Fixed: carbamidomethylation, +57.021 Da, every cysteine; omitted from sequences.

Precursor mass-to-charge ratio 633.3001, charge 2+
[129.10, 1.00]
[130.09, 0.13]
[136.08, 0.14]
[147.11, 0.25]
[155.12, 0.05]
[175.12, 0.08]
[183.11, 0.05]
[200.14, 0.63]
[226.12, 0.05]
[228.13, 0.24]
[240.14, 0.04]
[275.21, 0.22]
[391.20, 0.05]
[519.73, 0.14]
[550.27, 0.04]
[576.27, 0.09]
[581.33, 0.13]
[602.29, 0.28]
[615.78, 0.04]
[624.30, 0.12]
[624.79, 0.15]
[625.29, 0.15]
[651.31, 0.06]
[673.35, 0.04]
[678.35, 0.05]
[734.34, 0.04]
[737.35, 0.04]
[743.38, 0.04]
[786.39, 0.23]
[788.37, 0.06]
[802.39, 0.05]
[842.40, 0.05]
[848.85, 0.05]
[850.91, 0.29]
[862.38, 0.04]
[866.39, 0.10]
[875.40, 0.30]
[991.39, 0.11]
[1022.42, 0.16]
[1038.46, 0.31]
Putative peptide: NLYSHTCDKK, very high
Modifications: only the fixed ones | Formula: C53H84N16O18S | Theoretical neutral mass: 1264.5870 Da | Explained intensity: 66% | Backbone bonds with an ion: 8 of 9 | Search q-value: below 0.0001 | Taxon: Nasonia vitripennis | Neutral mass: 1264.586 Da | Residues whose order the peaks leave open: C7-D8
Annotated peaks:
[129.10, 1.00] y1-H2O
[130.09, 0.13] y1-NH3
[136.08, 0.14] immonium Y
[147.11, 0.25] y1
[155.12, 0.05] ?
[175.12, 0.08] ?
[183.11, 0.05] ?
[200.14, 0.63] a2
[226.12, 0.05] ?
[228.13, 0.24] b2
[240.14, 0.04] ?
[275.21, 0.22] y2
[391.20, 0.05] b3
[519.73, 0.14] y8²⁺
[550.27, 0.04] y4
[576.27, 0.09] y9²⁺
[581.33, 0.13] ?
[602.29, 0.28] ?
[615.78, 0.04] ?
[624.30, 0.12] parent-H2O²⁺
[624.79, 0.15] parent-NH3²⁺
[625.29, 0.15] ?
[651.31, 0.06] y5
[673.35, 0.04] ?
[678.35, 0.05] ?
[734.34, 0.04] ?
[737.35, 0.04] ?
[743.38, 0.04] ?
[786.39, 0.23] ?
[788.37, 0.06] y6
[802.39, 0.05] ?
[842.40, 0.05] ?
[848.85, 0.05] ?
[850.91, 0.29] ?
[862.38, 0.04] ?
[866.39, 0.10] ?
[875.40, 0.30] y7
[991.39, 0.11] b8
[1022.42, 0.16] ?
[1038.46, 0.31] y8

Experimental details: Material from Nasonia vitripennis was analysed. Protease: trypsin. Spectra were acquired on Q Exactive HF.